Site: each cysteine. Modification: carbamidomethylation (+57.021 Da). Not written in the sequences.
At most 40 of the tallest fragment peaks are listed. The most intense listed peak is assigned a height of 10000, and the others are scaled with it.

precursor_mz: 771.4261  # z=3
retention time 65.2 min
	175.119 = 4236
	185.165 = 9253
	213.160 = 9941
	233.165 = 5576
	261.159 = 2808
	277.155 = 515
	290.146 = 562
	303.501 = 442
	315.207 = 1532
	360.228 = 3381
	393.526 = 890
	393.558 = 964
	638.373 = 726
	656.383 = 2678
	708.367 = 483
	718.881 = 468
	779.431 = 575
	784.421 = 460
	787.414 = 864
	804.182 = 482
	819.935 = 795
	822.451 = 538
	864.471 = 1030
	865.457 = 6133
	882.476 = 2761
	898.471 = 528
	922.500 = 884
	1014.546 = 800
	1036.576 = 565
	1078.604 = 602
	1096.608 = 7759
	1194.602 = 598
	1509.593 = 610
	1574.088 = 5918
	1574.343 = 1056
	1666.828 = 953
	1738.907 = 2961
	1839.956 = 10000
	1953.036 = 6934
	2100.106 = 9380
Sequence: VLFITTANQLDTIPEPLRDR [0.90]
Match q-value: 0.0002; Precursor neutral mass: 2311.256 Da
Fragment assignments: 175.119 is y1, 185.165 is a2, 213.160 is b2, 233.165 is int(LF-CO), 261.159 is int(LF), 290.146 is y2, 360.228 is b3, 638.373 is y5-H2O, 656.383 is y5, 708.367 is int(PEPLRD), 864.471 is y7-H2O, 865.457 is y7-NH3, 882.476 is y7, 1078.604 is y9-H2O, 1096.608 is y9, 1194.602 is y10-NH3, 1738.907 is y15, 1839.956 is y16, 1953.036 is y17, 2100.106 is y18

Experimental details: The sample was obtained from Schistosoma mansoni. Experimental condition: material: esophageal fragment; time: adult, 45 days after mouse infection. Peptides were generated by digestion with trypsin.